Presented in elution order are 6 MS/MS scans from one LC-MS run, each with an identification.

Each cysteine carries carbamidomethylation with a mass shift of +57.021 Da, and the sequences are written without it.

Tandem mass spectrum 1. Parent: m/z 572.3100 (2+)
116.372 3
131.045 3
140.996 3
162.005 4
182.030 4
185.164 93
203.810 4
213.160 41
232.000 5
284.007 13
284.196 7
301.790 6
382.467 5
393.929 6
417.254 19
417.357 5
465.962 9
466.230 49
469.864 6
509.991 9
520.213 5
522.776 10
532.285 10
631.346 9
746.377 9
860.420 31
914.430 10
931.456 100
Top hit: VIANDVDNKR
Confidence: secure, 99%
Annotated peaks:
y3: 417.254
y4: 532.285
y5: 631.346
y6: 746.377
y7: 860.420
y8: 931.456
y8++: 466.230
y9++: 522.776
b2: 213.160
b3: 284.196
y8-NH3: 914.430
a2: 185.164

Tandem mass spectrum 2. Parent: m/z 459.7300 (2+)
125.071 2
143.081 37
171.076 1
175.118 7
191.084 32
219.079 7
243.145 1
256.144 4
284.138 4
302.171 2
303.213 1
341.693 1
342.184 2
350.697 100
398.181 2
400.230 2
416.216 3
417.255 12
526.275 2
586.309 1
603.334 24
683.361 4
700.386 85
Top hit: SMPWNKR
Confidence: probable, 90%
Annotated peaks:
y1: 175.118
y2: 303.213
y3: 417.255
y4: 603.334
y4++: 302.171
y5: 700.386
y5++: 350.697
y6++: 416.216
b2: 219.079
y3-NH3: 400.230
y4-NH3: 586.309
y5-NH3: 683.361
y5-NH3++: 342.184
a2: 191.084
int(NK): 243.145
int(PW-CO): 256.144
int(PW): 284.138
int(PWN): 398.181
int(PWNK): 526.275

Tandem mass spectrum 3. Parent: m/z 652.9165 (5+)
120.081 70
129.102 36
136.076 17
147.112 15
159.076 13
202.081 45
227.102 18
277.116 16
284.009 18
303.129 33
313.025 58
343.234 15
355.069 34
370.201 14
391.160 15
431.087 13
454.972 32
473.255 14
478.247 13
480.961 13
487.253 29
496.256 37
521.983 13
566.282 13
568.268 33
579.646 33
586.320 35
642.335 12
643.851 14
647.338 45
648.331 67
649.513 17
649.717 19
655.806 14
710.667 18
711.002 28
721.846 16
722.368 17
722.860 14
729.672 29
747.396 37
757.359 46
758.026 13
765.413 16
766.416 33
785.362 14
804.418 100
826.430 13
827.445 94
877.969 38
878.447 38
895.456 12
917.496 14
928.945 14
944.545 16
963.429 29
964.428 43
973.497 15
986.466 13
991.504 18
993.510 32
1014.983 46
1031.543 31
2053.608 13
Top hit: PSKLESPSFTGTGDTEIAHATEDLENNGSKK
Confidence: probable, 90%
Annotated peaks:
y1: 147.112
y6: 647.338
y13++: 721.846
y14++: 757.359
y17++: 928.945
y18++: 986.466
y19++: 1014.983
y20+++: 710.667
y21+++: 729.672
b6: 642.335
b7++: 370.201
b8: 826.430
b9: 973.497
b9++: 487.253
b11++: 566.282
y1-H2O: 129.102
b7-NH3: 722.368
b9-H2O++: 478.247
parent-NH3^5: 649.513
F immonium: 120.081
parent-NH3^5 iso1: 649.717
y20+++ iso1: 711.002

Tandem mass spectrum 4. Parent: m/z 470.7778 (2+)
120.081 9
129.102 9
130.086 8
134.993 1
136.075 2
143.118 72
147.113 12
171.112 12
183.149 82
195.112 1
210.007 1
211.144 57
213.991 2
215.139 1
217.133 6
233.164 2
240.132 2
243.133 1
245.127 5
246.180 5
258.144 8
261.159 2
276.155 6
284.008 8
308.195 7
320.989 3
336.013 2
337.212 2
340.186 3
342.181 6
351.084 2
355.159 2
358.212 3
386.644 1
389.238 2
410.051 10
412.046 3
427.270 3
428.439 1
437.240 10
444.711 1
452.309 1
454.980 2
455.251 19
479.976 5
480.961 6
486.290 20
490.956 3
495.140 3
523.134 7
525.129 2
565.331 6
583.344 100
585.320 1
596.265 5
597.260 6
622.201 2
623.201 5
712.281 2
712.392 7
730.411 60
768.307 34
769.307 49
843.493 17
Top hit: PLFPPIEK
Confidence: secure, 99%
Annotated peaks:
y1: 147.113
y2: 276.155
y3: 389.238
y4: 486.290
y5: 583.344
y6: 730.411
y7: 843.493
b2: 211.144
b3: 358.212
y1-H2O: 129.102
y1-NH3: 130.086
y2-H2O: 258.144
y5-H2O: 565.331
a2: 183.149
int(PP): 195.112
int(IE-CO): 215.139
int(FP-CO): 217.133
int(LF-CO): 233.164
int(IE): 243.133
int(FP): 245.127
int(LF): 261.159
int(PPI): 308.195
int(PIE): 340.186
int(FPP): 342.181
int(PPIE): 437.240
F immonium: 120.081

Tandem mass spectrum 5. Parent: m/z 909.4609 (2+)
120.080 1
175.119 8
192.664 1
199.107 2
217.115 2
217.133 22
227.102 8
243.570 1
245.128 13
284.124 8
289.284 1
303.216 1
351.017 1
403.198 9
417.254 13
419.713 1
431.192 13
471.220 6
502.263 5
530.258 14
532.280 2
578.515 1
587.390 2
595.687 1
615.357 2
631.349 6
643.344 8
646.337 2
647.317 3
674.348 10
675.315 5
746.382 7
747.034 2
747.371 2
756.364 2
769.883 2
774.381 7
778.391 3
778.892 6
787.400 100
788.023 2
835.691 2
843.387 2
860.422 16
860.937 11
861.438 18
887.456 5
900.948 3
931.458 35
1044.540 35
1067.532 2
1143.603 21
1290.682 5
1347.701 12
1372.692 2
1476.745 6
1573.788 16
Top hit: PFPEGFVIANDVDNKR
Confidence: secure, 99%
Annotated peaks:
y1: 175.119
y2: 303.216
y3: 417.254
y4: 532.280
y5: 631.349
y6: 746.382
y7: 860.422
y8: 931.458
y9: 1044.540
y10: 1143.603
y11: 1290.682
y12: 1347.701
y12++: 674.348
y13: 1476.745
y14: 1573.788
y14++: 787.400
y15++: 860.937
b2: 245.128
b4: 471.220
b6: 675.315
b7: 774.381
b8: 887.456
y7-NH3: 843.387
y14-H2O++: 778.391
y14-NH3++: 778.892
b7-H2O: 756.364
a2: 217.133
a6: 647.317
parent-NH3++: 900.948
int(PE-CO): 199.107
int(PE): 227.102
int(PEG): 284.124
int(FPEG): 431.192
int(PEGFV): 530.258
int(PEGFVI): 643.344
F immonium: 120.080
y15++ iso1: 861.438

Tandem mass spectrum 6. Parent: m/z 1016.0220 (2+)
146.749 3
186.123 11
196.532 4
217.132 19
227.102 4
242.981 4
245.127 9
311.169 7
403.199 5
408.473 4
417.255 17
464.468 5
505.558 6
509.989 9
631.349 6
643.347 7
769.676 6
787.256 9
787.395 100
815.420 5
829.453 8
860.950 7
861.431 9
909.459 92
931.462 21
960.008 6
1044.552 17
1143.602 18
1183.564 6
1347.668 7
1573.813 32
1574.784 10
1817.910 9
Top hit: NVPFPEGFVIANDVDNKR
Confidence: probable, 90%
Annotated peaks:
y3: 417.255
y5: 631.349
y8: 931.462
y9: 1044.552
y10: 1143.602
y14: 1573.813
y14++: 787.395
y15++: 860.950
y16: 1817.910
y16++: 909.459
b3: 311.169
a2: 186.123
int(PF-CO): 217.132
int(PE): 227.102
int(PF): 245.127
int(PEGFVI): 643.347

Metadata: The biological material was derived from Homo sapiens. The fragments were produced by HCD.